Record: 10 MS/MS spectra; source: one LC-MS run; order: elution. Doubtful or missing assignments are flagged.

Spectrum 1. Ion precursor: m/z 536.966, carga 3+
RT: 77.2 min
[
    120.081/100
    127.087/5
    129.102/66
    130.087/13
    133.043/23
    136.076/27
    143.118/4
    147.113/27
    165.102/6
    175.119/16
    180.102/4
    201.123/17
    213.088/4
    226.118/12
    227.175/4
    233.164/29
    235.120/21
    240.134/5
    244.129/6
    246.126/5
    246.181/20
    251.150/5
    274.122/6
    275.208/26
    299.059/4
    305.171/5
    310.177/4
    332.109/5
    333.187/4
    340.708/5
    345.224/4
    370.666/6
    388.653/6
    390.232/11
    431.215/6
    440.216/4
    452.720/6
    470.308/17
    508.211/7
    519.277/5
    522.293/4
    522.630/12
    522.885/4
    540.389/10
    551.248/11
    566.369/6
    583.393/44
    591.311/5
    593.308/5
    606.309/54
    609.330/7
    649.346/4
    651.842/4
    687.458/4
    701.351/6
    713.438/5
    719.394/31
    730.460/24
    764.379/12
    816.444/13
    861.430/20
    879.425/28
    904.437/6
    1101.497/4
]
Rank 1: [Carbamyl]-KKAVLFC[Carbamidomethyl]LSEDKK, 99%
Modifications: carbamylation on the N-terminus and carbamidomethylation on C7
Monoisotopic mass: 1607.8705 Da
Explained intensity: 60%
Cleavages seen: 9 of 12
From protein: Cofilin-1 (CFL1, P23528)
Observed mass: 1607.876 Da
Fragment assignments: 120.081 -> immonium F, 129.102 -> y1-H2O+, 130.087 -> y1-NH3+, 133.043 -> immonium C(cam), 147.113 -> y1+, 201.123 -> internal LS, 244.129 -> internal DK, 246.126 -> internal C[Carbamidomethyl]L-CO, 274.122 -> internal C[Carbamidomethyl]L, 275.208 -> y2+, 332.109 -> internal SED, 390.232 -> y3+, 431.215 -> y7-H2O++, 440.216 -> y7++, 470.308 -> b4+, 519.277 -> y4+, 566.369 -> b5-NH3+, 583.393 -> b5+, 606.309 -> y5+, 713.438 -> b6-NH3+, 719.394 -> y6+, 730.460 -> b6+, 879.425 -> y7+

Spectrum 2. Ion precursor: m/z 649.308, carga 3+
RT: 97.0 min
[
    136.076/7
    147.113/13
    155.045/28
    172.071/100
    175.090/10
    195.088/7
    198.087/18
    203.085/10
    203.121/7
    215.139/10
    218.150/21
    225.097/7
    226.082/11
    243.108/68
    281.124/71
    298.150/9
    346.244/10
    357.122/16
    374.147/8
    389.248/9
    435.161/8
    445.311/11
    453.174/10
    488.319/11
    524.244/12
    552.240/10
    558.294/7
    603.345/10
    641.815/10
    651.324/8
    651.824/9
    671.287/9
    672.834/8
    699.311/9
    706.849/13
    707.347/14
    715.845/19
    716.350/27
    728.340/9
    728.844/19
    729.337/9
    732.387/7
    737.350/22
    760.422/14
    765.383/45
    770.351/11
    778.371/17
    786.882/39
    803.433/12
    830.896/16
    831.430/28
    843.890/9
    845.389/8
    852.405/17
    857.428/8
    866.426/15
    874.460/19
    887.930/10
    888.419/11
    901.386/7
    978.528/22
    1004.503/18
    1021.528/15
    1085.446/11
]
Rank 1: GNAMVEEGHFAAEDVK[Carbamyl]AK, 99%
Modifications: carbamylation on K16
Monoisotopic mass: 1944.9000 Da
Explained intensity: 52%
Cleavages seen: 13 of 17
From protein: Spectrin alpha chain, non-erythrocytic 1 (SPTAN1, Q13813)
Observed mass: 1944.902 Da
Fragment assignments: 147.113 -> y1+, 155.045 -> b2-NH3+, 172.071 -> b2+, 175.090 -> internal AM-CO, 195.088 -> internal GH, 203.085 -> internal AM, 218.150 -> y2+, 225.097 -> b3-H2O+, 226.082 -> b3-NH3+, 243.108 -> b3+, 357.122 -> b4-NH3+, 374.147 -> b4+, 389.248 -> y3+, 453.174 -> internal EEGH, 488.319 -> y4+, 603.345 -> y5+, 672.834 -> y12++, 728.340 -> y13-H2O++, 728.844 -> y13-NH3++, 732.387 -> y6+, 737.350 -> y13++, 778.371 -> y14-NH3++, 786.882 -> y14++, 843.890 -> y15-NH3++, 852.405 -> y15++, 857.428 -> y8-NH3+, 874.460 -> y8+, 887.930 -> y16++, 1004.503 -> y9-NH3+, 1021.528 -> y9+

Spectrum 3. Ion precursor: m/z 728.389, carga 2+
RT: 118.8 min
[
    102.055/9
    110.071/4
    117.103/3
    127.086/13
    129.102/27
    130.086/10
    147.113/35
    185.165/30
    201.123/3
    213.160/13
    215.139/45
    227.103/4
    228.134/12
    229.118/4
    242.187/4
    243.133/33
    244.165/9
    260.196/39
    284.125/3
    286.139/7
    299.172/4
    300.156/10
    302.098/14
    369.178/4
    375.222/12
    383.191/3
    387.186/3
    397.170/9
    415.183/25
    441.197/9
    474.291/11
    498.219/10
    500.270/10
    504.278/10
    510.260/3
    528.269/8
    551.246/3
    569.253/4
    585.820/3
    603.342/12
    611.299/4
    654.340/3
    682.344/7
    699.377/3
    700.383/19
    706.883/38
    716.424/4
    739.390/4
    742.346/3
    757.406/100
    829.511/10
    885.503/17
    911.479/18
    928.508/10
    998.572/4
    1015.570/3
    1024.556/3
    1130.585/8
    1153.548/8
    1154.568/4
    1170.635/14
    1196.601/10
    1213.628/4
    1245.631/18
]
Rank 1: LEGDLK[Carbamyl]GPEVDIK, 65%; alternatively [Carbamyl]-LEGDLKGPEVDIK, 35%
Same sequence; the site is what is uncertain.
From protein: Neuroblast differentiation-associated protein AHNAK (AHNAK, Q09666)
Observed mass: 1454.763 Da
Fragment assignments under the best match: 102.055 -> immonium E, 129.102 -> y1-H2O+, 130.086 -> y1-NH3+, 147.113 -> y1+, 201.123 -> internal DL-CO, 215.139 -> a2+, 227.103 -> internal PE, 229.118 -> internal DL, 242.187 -> y2-H2O+, 243.133 -> b2+, 260.196 -> y2+, 284.125 -> internal GPE, 286.139 -> internal GDL, 300.156 -> b3+, 302.098 -> internal EGD, 375.222 -> y3+, 383.191 -> internal GPEV, 387.186 -> a4+, 397.170 -> b4-H2O+, 415.183 -> b4+, 441.197 -> internal PEVD, 474.291 -> y4+, 500.270 -> a5+, 510.260 -> b5-H2O+, 528.269 -> b5+, 603.342 -> y5+, 682.344 -> b6-NH3+, 699.377 -> b6+, 700.383 -> y6+, 739.390 -> y7-H2O+, 757.406 -> y7+, 911.479 -> y8-NH3+, 928.508 -> y8+, 1024.556 -> y9-NH3+, 1196.601 -> b11+, 1213.628 -> y11+

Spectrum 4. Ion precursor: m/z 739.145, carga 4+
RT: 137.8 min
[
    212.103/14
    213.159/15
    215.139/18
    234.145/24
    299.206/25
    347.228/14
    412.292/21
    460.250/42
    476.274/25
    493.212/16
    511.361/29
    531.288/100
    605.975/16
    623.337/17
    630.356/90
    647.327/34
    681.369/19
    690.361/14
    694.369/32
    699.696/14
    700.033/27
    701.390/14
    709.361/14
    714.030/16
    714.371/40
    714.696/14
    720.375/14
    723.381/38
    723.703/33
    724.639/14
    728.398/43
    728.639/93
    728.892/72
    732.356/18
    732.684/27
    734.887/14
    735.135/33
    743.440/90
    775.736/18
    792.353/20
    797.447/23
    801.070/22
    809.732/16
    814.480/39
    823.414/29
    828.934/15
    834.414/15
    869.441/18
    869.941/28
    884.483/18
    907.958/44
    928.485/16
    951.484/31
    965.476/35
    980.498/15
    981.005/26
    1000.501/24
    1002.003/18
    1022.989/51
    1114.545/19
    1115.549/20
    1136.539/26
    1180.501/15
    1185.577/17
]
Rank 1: [Carbamyl]-KAVIVKNIDDGTSDRPYSHALVAGIDR, 55%; alternatively KAVIVK[Carbamyl]NIDDGTSDRPYSHALVAGIDR, 35%
Same sequence; the site is what is uncertain.
From protein: Large ribosomal subunit protein eL27 (RPL27, P61353)
Observed mass: 2952.551 Da
Fragment assignments under the best match: 460.250 -> y4+, 476.274 -> y9++, 531.288 -> y5+, 630.356 -> y6+, 714.030 -> b19+++, 714.371 -> b19+++ isotope, 734.887 -> parent-NH3++++, 735.135 -> parent-NH3++++ isotope, 743.440 -> y7+, 797.447 -> y8-NH3+, 814.480 -> y8+, 828.934 -> y15++, 907.958 -> y17++, 965.476 -> y18++, 1002.003 -> b18++, 1022.989 -> y19++, 1136.539 -> y21++

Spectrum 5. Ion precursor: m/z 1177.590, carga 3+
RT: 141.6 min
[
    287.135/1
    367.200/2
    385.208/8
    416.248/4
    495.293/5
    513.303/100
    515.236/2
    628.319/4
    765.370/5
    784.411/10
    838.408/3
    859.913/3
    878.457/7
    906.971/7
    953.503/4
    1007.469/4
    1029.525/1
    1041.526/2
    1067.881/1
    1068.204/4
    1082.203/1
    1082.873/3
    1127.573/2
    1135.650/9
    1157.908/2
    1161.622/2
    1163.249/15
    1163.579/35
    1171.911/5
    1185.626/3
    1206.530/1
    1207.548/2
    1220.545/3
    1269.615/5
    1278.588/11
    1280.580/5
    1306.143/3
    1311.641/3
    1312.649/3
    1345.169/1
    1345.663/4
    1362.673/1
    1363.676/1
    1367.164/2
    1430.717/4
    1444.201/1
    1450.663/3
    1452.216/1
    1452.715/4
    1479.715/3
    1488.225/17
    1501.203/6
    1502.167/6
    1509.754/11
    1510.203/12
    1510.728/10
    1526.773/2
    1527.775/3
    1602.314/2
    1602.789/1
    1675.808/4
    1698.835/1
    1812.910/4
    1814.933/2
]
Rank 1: TGQPMIHIYLDKETGK[Carbamyl]PKGDATVSYEDPPTAK, 40%; alternatively TGQPMIHIYLDKETGKPK[Carbamyl]GDATVSYEDPPTAK, 25%; alternatively TGQPMIHIYLDK[Carbamyl]ETGKPKGDATVSYEDPPTAK, 20%
Same sequence; the site is what is uncertain.
From protein: RNA-binding protein EWS (EWSR1, Q01844)
Observed mass: 3529.748 Da
Fragment assignments under the best match: 287.135 -> b3+, 367.200 -> internal PPTA, 416.248 -> y4+, 495.293 -> y5-H2O+, 513.303 -> y5+, 515.236 -> b5+, 628.319 -> b6+, 765.370 -> b7+, 838.408 -> y16++, 878.457 -> b8+, 1007.469 -> y9+, 1041.526 -> b9+, 1171.911 -> parent-NH3+++, 1269.615 -> b11+, 1306.143 -> b24++, 1450.663 -> y14+, 1452.216 -> b26++, 1452.715 -> b26++ isotope, 1501.203 -> b27-NH3++, 1509.754 -> b27++, 1526.773 -> b13+, 1675.808 -> y16+

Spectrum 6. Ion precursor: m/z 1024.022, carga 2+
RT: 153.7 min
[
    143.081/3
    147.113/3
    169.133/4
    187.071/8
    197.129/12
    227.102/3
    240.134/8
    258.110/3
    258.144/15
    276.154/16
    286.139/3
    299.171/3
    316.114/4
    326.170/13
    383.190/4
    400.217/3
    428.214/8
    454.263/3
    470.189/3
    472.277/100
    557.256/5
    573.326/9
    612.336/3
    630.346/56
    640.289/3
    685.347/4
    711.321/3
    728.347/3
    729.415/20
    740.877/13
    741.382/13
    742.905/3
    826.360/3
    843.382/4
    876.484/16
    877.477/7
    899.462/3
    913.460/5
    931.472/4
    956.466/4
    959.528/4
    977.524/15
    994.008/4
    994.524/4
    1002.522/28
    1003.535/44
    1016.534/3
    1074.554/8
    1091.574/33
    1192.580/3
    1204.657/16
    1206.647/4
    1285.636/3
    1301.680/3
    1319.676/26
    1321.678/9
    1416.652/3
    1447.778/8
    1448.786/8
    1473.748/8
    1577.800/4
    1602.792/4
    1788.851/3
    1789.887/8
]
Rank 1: AAVGEEK[Carbamyl]DINTFVGTPVEK, 95%
Modifications: carbamylation on K7
Monoisotopic mass: 2046.0269 Da
Explained intensity: 68%
Cleavages seen: 15 of 18
From protein: Proliferation marker protein Ki-67 (MKI67, P46013)
Observed mass: 2046.029 Da
Fragment assignments: 143.081 -> b2+, 147.113 -> y1+, 169.133 -> internal PV-CO, 187.071 -> internal GE, 197.129 -> internal PV, 258.144 -> y2-H2O+, 276.154 -> y2+, 286.139 -> internal VGE, 299.171 -> b4+, 316.114 -> internal GEE, 326.170 -> internal PVE, 400.217 -> a5+, 428.214 -> b5+, 454.263 -> y4-H2O+, 472.277 -> y4+, 557.256 -> b6+, 573.326 -> y5+, 612.336 -> y6-H2O+, 630.346 -> y6+, 711.321 -> b7-NH3+, 728.347 -> b7+, 729.415 -> y7+, 826.360 -> b8-NH3+, 843.382 -> b8+, 876.484 -> y8+, 956.466 -> b9+, 959.528 -> y9-H2O+, 977.524 -> y9+, 1074.554 -> y10-NH3+, 1091.574 -> y10+, 1204.657 -> y11+, 1301.680 -> y12-H2O+, 1319.676 -> y12+, 1473.748 -> y13-NH3+, 1602.792 -> y14-NH3+, 1788.851 -> y16-NH3+

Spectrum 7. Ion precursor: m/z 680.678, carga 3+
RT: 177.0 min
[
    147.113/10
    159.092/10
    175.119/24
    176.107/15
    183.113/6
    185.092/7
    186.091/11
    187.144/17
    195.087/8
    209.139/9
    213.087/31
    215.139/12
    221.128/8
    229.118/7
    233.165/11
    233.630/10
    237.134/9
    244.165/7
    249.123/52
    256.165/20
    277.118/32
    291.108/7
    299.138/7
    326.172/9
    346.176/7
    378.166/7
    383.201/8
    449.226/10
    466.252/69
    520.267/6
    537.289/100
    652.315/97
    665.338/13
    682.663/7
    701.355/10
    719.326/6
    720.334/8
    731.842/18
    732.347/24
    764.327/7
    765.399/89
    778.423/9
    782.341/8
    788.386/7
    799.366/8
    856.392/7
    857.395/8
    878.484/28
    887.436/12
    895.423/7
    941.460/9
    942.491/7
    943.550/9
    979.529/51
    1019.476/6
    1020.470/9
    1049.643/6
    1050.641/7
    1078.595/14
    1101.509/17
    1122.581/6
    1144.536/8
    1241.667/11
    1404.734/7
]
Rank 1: [Carbamyl]-FETSKYYVTIIDAPGHR, 98%
Modifications: carbamylation on the N-terminus
Monoisotopic mass: 2039.0112 Da
Explained intensity: 55%
Cleavages seen: 10 of 16
Observed mass: 2039.012 Da
Fragment assignments: 175.119 -> y1+, 187.144 -> internal TI-CO, 195.087 -> internal GH, 215.139 -> internal TI, 229.118 -> internal ID, 233.630 -> y4++, 383.201 -> y7++, 449.226 -> y4-NH3+, 466.252 -> y4+, 520.267 -> y5-NH3+, 537.289 -> y5+, 652.315 -> y6+, 765.399 -> y7+, 782.341 -> b6-NH3+, 799.366 -> b6+, 878.484 -> y8+, 979.529 -> y9+, 1078.595 -> y10+, 1144.536 -> b9-H2O+, 1241.667 -> y11+, 1404.734 -> y12+

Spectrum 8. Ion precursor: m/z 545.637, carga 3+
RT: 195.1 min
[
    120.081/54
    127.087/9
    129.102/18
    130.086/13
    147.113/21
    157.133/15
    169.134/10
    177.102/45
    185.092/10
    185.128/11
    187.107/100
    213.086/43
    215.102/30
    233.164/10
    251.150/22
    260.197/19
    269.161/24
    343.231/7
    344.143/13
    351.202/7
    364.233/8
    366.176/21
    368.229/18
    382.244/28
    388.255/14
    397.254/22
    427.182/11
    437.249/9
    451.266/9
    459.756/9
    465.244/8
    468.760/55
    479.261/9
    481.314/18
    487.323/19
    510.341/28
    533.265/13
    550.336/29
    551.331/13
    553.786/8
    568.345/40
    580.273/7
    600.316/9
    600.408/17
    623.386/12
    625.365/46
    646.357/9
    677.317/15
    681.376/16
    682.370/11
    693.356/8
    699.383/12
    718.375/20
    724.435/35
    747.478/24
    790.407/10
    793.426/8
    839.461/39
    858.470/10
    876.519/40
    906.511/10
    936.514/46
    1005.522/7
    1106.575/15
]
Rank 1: [Carbamyl]-VPKISMPDVDLHLK, 99%
Modifications: carbamylation on the N-terminus
Monoisotopic mass: 1633.8862 Da
Explained intensity: 42%
Cleavages seen: 11 of 13
From protein: Neuroblast differentiation-associated protein AHNAK (AHNAK, Q09666)
Observed mass: 1633.889 Da
Fragment assignments: 129.102 -> y1-H2O+, 130.086 -> y1-NH3+, 147.113 -> y1+, 260.197 -> y2+, 351.202 -> b3-NH3+, 364.233 -> internal LHL, 366.176 -> internal DLH, 368.229 -> b3+, 397.254 -> y3+, 427.182 -> internal PDVD, 459.756 -> y8-H2O++, 465.244 -> internal VDLH, 468.760 -> y8++, 479.261 -> internal DLHL, 481.314 -> b4+, 510.341 -> y4+, 550.336 -> b5-H2O+, 568.345 -> b5+, 625.365 -> y5+, 681.376 -> b6-H2O+, 699.383 -> b6+, 724.435 -> y6+, 839.461 -> y7+, 936.514 -> y8+

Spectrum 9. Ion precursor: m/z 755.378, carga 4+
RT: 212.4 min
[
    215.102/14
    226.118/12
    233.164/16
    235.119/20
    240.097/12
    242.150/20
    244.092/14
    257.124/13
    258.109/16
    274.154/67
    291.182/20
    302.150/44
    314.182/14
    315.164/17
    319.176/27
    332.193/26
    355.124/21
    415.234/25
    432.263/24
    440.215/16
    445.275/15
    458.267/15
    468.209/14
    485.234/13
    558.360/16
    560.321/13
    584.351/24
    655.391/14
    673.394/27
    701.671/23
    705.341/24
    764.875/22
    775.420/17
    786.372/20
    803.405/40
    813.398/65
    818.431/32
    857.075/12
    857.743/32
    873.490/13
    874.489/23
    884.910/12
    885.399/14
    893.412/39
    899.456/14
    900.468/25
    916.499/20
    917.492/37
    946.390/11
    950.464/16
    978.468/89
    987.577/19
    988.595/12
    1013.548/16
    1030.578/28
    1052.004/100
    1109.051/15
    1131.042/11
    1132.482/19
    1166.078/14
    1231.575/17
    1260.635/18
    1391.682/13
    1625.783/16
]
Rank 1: [Carbamyl]-KFIQENIFGIC[Carbamidomethyl]PHMTEDNKDLIQGK, 99%
Modifications: carbamylation on the N-terminus and carbamidomethylation on C11
Monoisotopic mass: 3017.4739 Da
Explained intensity: 57%
Cleavages seen: 16 of 24
From protein: Protein disulfide-isomerase A3 (PDIA3, P30101)
Observed mass: 3017.483 Da
Fragment assignments: 235.119 -> internal PH, 240.097 -> internal QE-H2O, 242.150 -> internal IQ, 244.092 -> internal EN, 258.109 -> internal QE, 291.182 -> a2+, 302.150 -> b2-NH3+, 314.182 -> y3-H2O+, 315.164 -> y3-NH3+, 319.176 -> b2+, 332.193 -> y3+, 415.234 -> b3-NH3+, 432.263 -> b3+, 445.275 -> y4+, 458.267 -> y8++, 485.234 -> internal IQEN, 558.360 -> y5+, 560.321 -> b4+, 673.394 -> y6+, 701.671 -> y18+++, 764.875 -> y13++, 786.372 -> b6-NH3+, 803.405 -> b6+, 813.398 -> y14++, 884.910 -> y15-NH3++, 893.412 -> y15++, 899.456 -> b7-NH3+, 978.468 -> y17++, 1052.004 -> y18++, 1260.635 -> y11+, 1391.682 -> y12+, 1625.783 -> y14+

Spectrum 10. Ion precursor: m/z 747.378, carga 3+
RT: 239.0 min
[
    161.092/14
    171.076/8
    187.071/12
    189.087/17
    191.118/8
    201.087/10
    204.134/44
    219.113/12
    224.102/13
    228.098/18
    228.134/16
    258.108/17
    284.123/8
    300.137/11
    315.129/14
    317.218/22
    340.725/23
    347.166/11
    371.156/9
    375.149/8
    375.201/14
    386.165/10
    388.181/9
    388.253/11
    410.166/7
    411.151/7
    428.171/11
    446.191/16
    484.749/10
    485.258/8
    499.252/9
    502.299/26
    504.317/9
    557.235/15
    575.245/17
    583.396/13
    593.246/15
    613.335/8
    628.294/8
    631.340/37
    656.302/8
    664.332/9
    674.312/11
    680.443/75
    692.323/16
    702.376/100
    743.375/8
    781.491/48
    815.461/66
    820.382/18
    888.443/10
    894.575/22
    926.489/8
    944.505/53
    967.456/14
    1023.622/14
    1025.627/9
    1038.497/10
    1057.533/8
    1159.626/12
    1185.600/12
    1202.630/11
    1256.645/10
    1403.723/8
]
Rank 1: STGEAFVQFASK[Carbamyl]EIAENALGK, 99%
Modifications: carbamylation on K12
Monoisotopic mass: 2239.1121 Da
Explained intensity: 65%
Cleavages seen: 15 of 20
From protein: Heterogeneous nuclear ribonucleoprotein H3 (HNRNPH3, P31942)
Observed mass: 2239.112 Da
Fragment assignments: 161.092 -> a2+, 171.076 -> b2-H2O+, 187.071 -> internal GE, 189.087 -> b2+, 191.118 -> internal AF-CO, 201.087 -> internal EA, 204.134 -> y2+, 219.113 -> internal AF, 228.098 -> b3-H2O+, 228.134 -> internal VQ, 258.108 -> internal GEA, 315.129 -> internal AEN, 317.218 -> y3+, 375.149 -> b4+, 375.201 -> internal FVQ, 386.165 -> internal AENA, 388.181 -> internal SK[Carbamyl]E, 388.253 -> y4+, 428.171 -> b5-H2O+, 446.191 -> b5+, 502.299 -> y5+, 575.245 -> b6-H2O+, 613.335 -> y6-H2O+, 631.340 -> y6+, 664.332 -> a7+, 674.312 -> b7-H2O+, 692.323 -> b7+, 702.376 -> y7+, 815.461 -> y8+, 820.382 -> b8+, 926.489 -> y9-H2O+, 944.505 -> y9+, 967.456 -> b9+, 1038.497 -> b10+, 1185.600 -> y11-NH3+, 1202.630 -> y11+, 1256.645 -> y12-NH3+, 1403.723 -> y13-NH3+

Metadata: Source organism: Homo sapiens. Recorded for this sample: strain: LoVo. Proteins were cut into peptides with trypsin. MS2 fragmentation method: HCD.